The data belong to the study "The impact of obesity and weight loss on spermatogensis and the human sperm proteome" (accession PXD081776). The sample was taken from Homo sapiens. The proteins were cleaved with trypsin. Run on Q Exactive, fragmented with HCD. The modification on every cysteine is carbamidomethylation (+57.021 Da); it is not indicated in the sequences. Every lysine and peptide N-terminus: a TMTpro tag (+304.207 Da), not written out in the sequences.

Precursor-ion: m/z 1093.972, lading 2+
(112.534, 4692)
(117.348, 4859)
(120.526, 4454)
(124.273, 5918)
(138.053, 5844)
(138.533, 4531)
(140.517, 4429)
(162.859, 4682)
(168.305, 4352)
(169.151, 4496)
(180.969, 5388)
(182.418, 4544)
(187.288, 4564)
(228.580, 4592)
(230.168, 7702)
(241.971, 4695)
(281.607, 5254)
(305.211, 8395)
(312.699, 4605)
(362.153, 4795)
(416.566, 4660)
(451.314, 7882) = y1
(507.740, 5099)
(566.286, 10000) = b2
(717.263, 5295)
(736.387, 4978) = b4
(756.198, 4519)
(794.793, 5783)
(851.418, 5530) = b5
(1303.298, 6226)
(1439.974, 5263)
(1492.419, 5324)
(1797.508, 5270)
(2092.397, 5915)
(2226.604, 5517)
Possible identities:
#1 TCVADES[+79.9663]AENCDK, probability 90%
Chemical formula: C72[13C]14H142N19[15N]4O36PS2; Calculated mass: 2185.9518 Da; Share of listed intensity explained: 15%; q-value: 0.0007; Protein match: Albumin (ALB, P02768); Location: 76-88; Organism: Homo sapiens; Stretches of unproven order: T1-C2, V3-A4, E6-D12